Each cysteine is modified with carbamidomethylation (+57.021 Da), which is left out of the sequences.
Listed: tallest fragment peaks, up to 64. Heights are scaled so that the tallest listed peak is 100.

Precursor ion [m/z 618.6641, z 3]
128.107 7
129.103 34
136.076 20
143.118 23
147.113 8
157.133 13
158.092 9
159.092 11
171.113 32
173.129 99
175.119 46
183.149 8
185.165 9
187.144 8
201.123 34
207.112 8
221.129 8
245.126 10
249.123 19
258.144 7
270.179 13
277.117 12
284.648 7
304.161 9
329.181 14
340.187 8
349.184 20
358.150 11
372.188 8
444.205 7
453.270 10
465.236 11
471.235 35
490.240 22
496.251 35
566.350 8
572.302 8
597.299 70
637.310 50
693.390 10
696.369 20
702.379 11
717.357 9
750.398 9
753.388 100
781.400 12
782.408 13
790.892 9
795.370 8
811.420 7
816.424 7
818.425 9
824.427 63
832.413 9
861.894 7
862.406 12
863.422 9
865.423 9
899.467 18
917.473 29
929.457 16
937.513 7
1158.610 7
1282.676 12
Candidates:
- SIQDKPFTIAGVTFSSR, probability 0.99
Mods: none
Formula: C83H132N22O26
Mass error: +1.2 ppm
Matched intensity: 56%
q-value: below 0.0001
Neutral mass: 1852.970 Da
Ion assignments: 175.12 y1, 349.18 y3, 496.25 y4, 597.30 y5, 696.37 y6, 753.39 y7, 824.43 y8, 937.51 y9, 1282.68 y12, 201.12 b2, 329.18 b3, 444.21 b4, 572.30 b5, 816.42 b7, 917.47 b8, 1158.61 b11, 158.09 y1-17, 245.13 y2-17, 818.43 y15-18(2+), 899.47 b8-18, 173.13 a2, 221.13 int. FT-28, 249.12 int. FT, 258.14 int. GVT, 372.19 int. QDK

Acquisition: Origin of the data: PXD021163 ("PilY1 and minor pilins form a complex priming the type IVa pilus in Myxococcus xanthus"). Species of origin: Myxococcus xanthus DK 1622. Conditions of this sample: strain: DK1622 derivative. Proteolysis was carried out with trypsin. Spectrometer: Q Exactive.